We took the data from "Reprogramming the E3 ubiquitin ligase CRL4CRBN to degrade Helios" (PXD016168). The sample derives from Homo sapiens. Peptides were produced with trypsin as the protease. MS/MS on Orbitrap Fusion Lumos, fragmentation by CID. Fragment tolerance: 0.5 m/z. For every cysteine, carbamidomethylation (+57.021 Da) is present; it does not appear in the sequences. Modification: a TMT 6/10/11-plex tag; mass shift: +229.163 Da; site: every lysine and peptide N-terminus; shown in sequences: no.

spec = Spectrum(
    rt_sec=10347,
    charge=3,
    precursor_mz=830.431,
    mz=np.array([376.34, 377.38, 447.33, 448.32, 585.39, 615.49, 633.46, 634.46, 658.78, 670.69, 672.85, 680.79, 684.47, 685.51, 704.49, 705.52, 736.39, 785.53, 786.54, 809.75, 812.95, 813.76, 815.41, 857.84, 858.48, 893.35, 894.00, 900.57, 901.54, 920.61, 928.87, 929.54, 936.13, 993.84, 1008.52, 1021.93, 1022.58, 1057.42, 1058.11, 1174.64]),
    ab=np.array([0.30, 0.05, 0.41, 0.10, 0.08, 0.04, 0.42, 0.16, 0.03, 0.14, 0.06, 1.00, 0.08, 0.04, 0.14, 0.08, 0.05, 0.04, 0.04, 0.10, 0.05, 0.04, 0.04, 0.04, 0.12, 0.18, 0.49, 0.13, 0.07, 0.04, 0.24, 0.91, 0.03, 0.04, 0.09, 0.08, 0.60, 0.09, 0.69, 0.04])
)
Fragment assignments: 376.34: y1; 447.33: y2; 633.46: y3; 704.49: y4; 585.39: b3; 684.47: b4; 785.53: b5; 900.57: b6; 670.69: b10++; 893.35: b14++; 928.87: b15++; 1021.93: b16++; 1057.42: b17++; 615.49: y3-H2O; 377.38: y1 isotope; 448.32: y2 isotope; 634.46: y3 isotope; 685.51: b4 isotope; 705.52: y4 isotope; 901.54: b6 isotope
What it could be:
1. NQIVTDPDNLMEDAAWAK [90%]
Modifications: only the fixed ones
Molecular formula: C103[13C]8H175N25[15N]2O35S
Calculated monoisotopic mass: 2488.2674 Da
Bond coverage: 9 of 17
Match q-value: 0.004
Protein's organism: Homo sapiens
Observed mass: 2488.271 Da